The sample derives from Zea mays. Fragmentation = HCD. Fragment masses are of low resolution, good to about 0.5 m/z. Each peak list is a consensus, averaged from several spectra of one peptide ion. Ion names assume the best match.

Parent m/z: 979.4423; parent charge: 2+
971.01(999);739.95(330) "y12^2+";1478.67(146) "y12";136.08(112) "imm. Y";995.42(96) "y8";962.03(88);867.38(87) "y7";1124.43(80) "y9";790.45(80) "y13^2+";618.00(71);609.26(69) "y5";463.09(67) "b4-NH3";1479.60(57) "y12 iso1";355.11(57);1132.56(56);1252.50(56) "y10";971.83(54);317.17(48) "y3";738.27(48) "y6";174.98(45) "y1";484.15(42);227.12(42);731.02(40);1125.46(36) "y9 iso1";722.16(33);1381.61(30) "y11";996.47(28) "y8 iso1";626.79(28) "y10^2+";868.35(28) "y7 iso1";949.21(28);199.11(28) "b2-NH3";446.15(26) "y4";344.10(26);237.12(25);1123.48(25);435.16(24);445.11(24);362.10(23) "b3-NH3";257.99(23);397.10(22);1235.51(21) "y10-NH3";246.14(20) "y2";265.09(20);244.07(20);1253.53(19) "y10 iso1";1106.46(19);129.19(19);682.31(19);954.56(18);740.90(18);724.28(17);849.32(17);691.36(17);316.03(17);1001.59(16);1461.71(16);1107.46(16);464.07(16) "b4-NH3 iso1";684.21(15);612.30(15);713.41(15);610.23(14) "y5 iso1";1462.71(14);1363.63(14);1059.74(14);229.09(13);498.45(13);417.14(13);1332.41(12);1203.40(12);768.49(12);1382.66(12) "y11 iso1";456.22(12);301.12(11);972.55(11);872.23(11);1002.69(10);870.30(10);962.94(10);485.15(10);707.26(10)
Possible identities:
  QSYTPEQEKEEYEAAR (confident, 99%)
Elemental formula: C83H124N22O33
Theoretical neutral mass: 1956.8701 Da
Order taken from the database: Q1-Y3